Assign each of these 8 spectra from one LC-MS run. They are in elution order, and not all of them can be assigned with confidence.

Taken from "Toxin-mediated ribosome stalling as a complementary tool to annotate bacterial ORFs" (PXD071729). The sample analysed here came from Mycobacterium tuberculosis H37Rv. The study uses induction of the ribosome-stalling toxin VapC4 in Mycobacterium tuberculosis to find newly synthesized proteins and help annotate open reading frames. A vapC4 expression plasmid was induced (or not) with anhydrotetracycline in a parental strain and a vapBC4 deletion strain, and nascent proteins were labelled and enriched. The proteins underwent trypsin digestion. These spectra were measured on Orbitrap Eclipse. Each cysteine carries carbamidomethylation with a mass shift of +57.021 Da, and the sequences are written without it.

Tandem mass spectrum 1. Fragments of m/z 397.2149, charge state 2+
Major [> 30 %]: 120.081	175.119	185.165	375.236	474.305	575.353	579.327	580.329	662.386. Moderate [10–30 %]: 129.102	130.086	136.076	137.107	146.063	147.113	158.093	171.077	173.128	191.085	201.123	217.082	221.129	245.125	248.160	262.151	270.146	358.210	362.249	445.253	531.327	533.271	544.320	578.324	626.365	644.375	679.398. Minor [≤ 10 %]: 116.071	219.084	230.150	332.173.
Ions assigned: y1 (175.119); y2 (262.151); y3 (375.236); y4 (474.305); y5 (575.353); y6 (662.386); b2 (219.084); y1-NH3 (158.093); y2-NH3 (245.125); y3-NH3 (358.210); y6-H2O (644.375); a2 (191.085); int(TV-CO) (173.128); int(TV) (201.123)
Interpretation: MSTVLSR
How sure: 99%
Also possible: none
Mods: none; Matched intensity: 47%; Species: Mycobacterium tuberculosis; Residues the ladder does not order: none

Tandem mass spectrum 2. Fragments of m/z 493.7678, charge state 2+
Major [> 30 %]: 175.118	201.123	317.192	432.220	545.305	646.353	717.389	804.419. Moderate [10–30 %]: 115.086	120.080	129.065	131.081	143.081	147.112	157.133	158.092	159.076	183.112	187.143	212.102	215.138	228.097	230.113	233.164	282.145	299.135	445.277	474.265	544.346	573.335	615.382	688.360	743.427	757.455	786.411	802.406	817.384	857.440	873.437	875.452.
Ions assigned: y1 (175.118); y4 (474.265); y5 (573.335); y6 (688.360); y7 (802.406); y8 (873.437); y1-NH3 (158.092); b3-NH3 (282.145); a2 (157.133)
Interpretation: LANDVLEGR
How sure: 99%
Also possible: none
Mods: none; Matched intensity: 17%; Species: Mycobacterium tuberculosis; Residues the ladder does not order: L6-G8
Probable second peptide in the scan: GASSAASAASATIDAAR (3+), giving b2 (129.065); y3 (317.192); y4 (432.220); y5 (545.305); y6 (646.353); y7 (717.389); y8 (804.419); y9 (875.452)

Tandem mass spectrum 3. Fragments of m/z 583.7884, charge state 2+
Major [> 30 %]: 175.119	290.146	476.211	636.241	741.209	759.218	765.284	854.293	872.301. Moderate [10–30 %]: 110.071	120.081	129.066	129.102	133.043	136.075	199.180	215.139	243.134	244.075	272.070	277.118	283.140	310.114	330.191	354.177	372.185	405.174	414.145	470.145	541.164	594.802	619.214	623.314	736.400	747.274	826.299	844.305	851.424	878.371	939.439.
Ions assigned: y1 (175.119); y5 (623.314); y6 (736.400); y7 (851.424); immonium Y (136.075)
Interpretation: DSLDIEGYVR
How sure: 90%
Also possible: none
Mods: none; Matched intensity: 12%; Species: Mycobacterium tuberculosis; Residues the ladder does not order: D1-L3, E6-V9
Probable second peptide in the scan: ECCHGDLLECADDR (3+), giving y2 (290.146); y3 (405.174); y4 (476.211); y5 (636.241); b6 (759.218); y6 (765.284); b7 (872.301); y7 (878.371)

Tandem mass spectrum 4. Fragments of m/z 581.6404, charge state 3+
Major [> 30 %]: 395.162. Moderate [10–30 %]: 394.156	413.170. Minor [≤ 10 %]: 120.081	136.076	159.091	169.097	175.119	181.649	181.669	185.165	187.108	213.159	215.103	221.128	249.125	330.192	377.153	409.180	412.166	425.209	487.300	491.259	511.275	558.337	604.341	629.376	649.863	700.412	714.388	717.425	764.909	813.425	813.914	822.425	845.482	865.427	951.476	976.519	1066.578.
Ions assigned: y1 (175.119); y4 (487.300); y5 (558.337); y6 (629.376); y7 (700.412); y12(2+) (649.863); y13(2+) (714.388); y14(2+) (764.909); y15(2+) (822.425); b2 (215.103); y15-H2O(2+) (813.425); y15-NH3(2+) (813.914); a2 (187.108)
Interpretation: VDTEAERELAAAAQIR
How sure: 90%
Also possible: none
Mods: none; Matched intensity: 15%; Species: Mycobacterium tuberculosis; Residues the ladder does not order: A5-L9, A13-I15

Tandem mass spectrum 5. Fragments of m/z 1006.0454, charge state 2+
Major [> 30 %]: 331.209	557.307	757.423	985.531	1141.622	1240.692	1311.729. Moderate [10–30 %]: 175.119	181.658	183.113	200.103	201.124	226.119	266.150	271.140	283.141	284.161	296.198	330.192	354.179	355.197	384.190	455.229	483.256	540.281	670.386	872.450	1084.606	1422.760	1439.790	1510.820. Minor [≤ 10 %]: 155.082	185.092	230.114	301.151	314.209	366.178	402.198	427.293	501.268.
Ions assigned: y1 (175.119); y3 (331.209); y5 (557.307); y6 (670.386); y7 (757.423); y8 (872.450); y9 (985.531); y10 (1084.606); y11 (1141.622); y12 (1240.692); y13 (1311.729); y14 (1439.790); y15 (1510.820); b2 (201.124); b6 (501.268); y5-NH3 (540.281); y14-NH3 (1422.760); b2-H2O (183.113); b3-H2O (284.161); b4-H2O (355.197); b6-H2O (483.256); int(AQ) (200.103); int(TAG) (230.114); int(AAQ) (271.140); int(TAGA) (301.151)
Interpretation: VTTAGAAQAVGVLDSLPEGVR
How sure: 99%
Also possible: none
Mods: none; Matched intensity: 79%; Species: Mycobacterium tuberculosis; Residues the ladder does not order: V1-T2, T3-A6, P17-E18, G19-V20

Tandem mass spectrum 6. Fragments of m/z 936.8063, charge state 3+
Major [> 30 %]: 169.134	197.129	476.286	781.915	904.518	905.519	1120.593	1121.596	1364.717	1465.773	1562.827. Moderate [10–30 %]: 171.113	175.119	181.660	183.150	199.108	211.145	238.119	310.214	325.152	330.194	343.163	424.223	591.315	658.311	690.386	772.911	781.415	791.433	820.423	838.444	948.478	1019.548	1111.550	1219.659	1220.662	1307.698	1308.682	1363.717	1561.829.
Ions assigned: y1 (175.119); y7 (820.423); y8 (948.478); y9 (1111.550); b2 (171.113); y14-H2O(2+) (781.415)
Interpretation: LGSYPAVLEPDSVVAQAYQTTQVSER
How sure: 60%
Also possible: none
Probable second peptide in the scan: VPIPTGSVTDLTVDLSTR (2+), giving b2 (197.129); b3 (310.214); y4 (476.286); y5 (591.315); y6 (690.386); y7 (791.433); y8 (904.518); y9 (1019.548); y10 (1120.593); y11 (1219.659); y13 (1363.717)

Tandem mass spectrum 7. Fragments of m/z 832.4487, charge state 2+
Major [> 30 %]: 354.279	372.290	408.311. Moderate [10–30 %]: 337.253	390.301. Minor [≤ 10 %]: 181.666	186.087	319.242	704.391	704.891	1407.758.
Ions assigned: y14 (1407.758); y14(2+) (704.391); b2 (186.087); y14(2+) iso1 (704.891)
Interpretation: NAAPSGTAALQSLLHGR
How sure: 60%
Also possible: none

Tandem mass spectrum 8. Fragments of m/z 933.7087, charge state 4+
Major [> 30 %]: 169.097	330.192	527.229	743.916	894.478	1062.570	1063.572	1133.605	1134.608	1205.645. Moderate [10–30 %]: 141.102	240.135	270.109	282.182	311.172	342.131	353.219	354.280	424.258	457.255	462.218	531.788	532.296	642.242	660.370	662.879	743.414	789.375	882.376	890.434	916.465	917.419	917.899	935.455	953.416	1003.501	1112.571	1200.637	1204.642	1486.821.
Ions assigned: y8 (660.370); y10 (894.478); y12 (1062.570); y12(2+) (531.788); y13 (1133.605); y14 (1204.642); y17(2+) (743.414); b7 (642.242); int(PAA) (240.135); int(GPD) (270.109); int(PAL) (282.182); int(PAAA) (311.172); int(PDE) (342.131); int(PALA) (353.219); int(PALAA) (424.258); y17(2+) iso1 (743.916); y12 iso1 (1063.572); y13 iso1 (1134.608); y14 iso1 (1205.645)
Interpretation: DGAGPDEPDDPWRDPAAAAALGTPALAAPAPHGALAGSGK
How sure: 60%
Also possible: none